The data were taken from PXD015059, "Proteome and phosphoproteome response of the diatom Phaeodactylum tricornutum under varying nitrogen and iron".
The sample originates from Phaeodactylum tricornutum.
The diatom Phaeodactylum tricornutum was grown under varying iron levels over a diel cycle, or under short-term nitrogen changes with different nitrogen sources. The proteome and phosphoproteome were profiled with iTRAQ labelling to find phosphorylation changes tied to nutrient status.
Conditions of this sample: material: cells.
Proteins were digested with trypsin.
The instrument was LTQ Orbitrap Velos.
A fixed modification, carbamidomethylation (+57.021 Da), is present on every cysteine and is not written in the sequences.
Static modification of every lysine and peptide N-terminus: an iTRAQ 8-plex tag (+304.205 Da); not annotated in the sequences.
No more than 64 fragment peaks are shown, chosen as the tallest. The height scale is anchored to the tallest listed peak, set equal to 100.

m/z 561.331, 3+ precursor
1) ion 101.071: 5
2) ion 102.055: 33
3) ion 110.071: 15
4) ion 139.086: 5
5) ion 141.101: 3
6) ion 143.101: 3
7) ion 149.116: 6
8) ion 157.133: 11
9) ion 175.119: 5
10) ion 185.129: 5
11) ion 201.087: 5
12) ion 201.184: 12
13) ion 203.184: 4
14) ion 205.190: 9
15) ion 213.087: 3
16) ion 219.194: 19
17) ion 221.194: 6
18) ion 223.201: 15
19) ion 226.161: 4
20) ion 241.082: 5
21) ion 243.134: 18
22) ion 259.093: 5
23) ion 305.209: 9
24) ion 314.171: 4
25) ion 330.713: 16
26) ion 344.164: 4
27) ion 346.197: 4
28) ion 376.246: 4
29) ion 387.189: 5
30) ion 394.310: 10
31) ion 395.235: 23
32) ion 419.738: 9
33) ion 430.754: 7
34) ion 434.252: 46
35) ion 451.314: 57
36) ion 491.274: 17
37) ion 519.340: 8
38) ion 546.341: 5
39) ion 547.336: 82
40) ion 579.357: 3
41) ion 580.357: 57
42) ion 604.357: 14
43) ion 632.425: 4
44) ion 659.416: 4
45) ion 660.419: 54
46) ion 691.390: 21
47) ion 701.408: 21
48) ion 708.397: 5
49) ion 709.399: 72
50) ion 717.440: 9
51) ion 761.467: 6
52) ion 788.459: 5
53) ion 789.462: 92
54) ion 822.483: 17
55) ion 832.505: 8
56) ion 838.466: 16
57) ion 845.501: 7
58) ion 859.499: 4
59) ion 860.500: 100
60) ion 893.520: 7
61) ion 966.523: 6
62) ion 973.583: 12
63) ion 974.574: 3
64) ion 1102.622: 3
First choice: EILEAIEEK 99%
Modified residues: only the fixed ones; Formula: C61[13C]14H128N16[15N]2O24; Monoisotopic mass: 1680.9759 Da; Intensity explained: 71%; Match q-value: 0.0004; Protein match: Adenylate kinase (PTTT1_LOCUS38880, A0A8J9TBH7); Protein positions: 131-139; Measured neutral mass: 1680.971 Da
Matched peaks:
b5 860.50
b4 789.46
b2 547.34
y3 709.40
y1 451.31
y2 580.36
b3 660.42
b1 434.25
imm. E 102.06
y3-18 691.39
internal-LE 243.13
y4 822.48
b6 973.58
internal-AI-28 157.13
whole tag 305.21
a2 519.34
a5 832.51
y5 893.52
a4 761.47
internal-AI 185.13
internal-EA 201.09
internal-EE-18 241.08
internal-EE 259.09
internal-LEA 314.17
a3 632.43
y3-18(2+) 346.20
y1(2+) 226.16
b7 1102.62